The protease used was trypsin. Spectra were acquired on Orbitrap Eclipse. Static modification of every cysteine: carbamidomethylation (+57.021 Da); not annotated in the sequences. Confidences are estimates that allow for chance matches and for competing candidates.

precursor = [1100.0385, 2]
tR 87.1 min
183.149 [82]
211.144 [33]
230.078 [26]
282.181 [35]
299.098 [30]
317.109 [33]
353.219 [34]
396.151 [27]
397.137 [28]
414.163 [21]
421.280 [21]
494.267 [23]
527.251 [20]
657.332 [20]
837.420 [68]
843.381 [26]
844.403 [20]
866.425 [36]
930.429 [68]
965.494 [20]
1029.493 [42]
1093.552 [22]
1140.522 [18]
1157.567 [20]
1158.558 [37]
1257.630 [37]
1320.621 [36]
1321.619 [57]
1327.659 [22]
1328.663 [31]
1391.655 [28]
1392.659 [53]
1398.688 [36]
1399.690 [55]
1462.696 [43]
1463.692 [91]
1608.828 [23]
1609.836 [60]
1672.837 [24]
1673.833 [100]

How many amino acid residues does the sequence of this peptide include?
Residues: 20.

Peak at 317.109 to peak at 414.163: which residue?
Taking the difference yields 97.054, in agreement with proline (P), residue mass 97.053.

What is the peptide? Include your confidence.
DNSPLPIAAYQVSGEYSM[+15.9949]IK (firm, 99%)

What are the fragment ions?
b2 230.08
internal-PIA 282.18
b3-H2O 299.10
b3 317.11
internal-PIAA 353.22
b4-H2O 396.15
b4-NH3 397.14
b4 414.16
internal-PLPI 421.28
y4 494.27
b5 527.25
y5 657.33
y7 843.38
y8-CH4SO 866.43
y8 930.43
y9-CH4SO 965.49
y9 1029.49
y10-CH4SO 1093.55
y10-NH3 1140.52
y10 1157.57
y11 1320.62
y11 isotope 1321.62
y12-CH4SO 1327.66
y12-CH4SO isotope 1328.66
y12 1391.66
y13-CH4SO 1398.69
y13-CH4SO isotope 1399.69
y13 1462.70
y15-CH4SO 1608.83
y15 1672.84

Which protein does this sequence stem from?
Delta-aminolevulinic acid dehydratase, chloroplastic (HEMB, P30124, Pisum sativum), residues 333 to 352; it is shared, with other genes numbering 1.